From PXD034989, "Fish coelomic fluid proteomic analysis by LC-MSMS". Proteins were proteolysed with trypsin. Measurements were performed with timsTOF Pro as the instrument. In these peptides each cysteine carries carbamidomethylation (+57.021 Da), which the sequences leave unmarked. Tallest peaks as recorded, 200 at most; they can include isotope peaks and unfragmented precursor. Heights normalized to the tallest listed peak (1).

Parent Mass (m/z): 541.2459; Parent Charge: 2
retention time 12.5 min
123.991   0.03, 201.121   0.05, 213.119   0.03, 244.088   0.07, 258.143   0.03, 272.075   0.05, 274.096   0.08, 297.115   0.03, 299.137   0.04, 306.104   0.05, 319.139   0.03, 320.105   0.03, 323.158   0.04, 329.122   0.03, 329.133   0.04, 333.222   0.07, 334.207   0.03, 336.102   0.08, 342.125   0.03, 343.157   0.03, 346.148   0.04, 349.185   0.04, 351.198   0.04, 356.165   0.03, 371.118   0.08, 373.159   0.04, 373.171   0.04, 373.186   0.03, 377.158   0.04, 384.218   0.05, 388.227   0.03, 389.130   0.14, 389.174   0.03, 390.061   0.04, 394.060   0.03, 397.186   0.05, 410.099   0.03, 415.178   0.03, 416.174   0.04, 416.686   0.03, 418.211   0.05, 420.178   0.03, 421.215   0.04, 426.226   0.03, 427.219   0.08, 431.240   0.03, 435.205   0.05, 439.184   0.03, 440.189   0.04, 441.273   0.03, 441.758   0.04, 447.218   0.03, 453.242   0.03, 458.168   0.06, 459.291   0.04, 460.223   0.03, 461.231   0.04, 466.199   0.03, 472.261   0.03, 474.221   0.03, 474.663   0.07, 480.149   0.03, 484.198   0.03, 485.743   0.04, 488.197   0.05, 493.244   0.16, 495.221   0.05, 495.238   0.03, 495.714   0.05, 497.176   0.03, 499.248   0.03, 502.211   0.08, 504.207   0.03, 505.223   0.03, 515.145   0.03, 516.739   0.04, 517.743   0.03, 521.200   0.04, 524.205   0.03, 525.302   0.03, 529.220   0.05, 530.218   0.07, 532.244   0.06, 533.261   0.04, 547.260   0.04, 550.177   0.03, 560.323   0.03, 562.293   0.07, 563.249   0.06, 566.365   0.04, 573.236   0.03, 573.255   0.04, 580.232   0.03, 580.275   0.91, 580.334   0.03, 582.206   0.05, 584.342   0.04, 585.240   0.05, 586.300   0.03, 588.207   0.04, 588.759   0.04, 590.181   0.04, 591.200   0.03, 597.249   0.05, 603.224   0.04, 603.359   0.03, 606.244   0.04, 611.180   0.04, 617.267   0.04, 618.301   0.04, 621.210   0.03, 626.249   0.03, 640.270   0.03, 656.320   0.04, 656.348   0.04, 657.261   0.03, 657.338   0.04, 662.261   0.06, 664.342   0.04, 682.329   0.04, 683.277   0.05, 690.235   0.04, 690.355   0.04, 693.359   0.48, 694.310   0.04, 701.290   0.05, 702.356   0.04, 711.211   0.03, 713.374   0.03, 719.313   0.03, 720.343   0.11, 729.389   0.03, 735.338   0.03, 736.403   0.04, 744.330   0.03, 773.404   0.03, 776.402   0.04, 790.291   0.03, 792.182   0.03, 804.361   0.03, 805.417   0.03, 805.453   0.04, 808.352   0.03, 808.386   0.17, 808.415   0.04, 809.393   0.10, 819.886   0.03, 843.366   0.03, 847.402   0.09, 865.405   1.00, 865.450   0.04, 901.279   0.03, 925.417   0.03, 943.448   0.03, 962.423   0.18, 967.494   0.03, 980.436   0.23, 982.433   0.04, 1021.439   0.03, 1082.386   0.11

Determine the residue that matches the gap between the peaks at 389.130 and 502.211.
Difference 113.081, in line with leucine or isoleucine (L/I) (residue mass 113.084).

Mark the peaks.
{"865.405": "y8", "580.275": "y5", "693.359": "y6", "980.436": "y9", "962.423": "y9-H2O", "808.386": "y7", "493.244": "y4", "389.130": "b4", "809.393": "y7+i", "847.402": "y8-H2O", "371.118": "b4-H2O", "502.211": "b5", "563.249": "y5-NH3", "532.244": "precursor-H2O(2+)", "201.121": "int IS", "373.171": "int GDIS", "474.221": "a5"}

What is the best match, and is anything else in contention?
TDGDISCSVK (prob. 99%)

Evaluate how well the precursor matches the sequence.
Expected m/z 541.2451; deviation +1.4 ppm.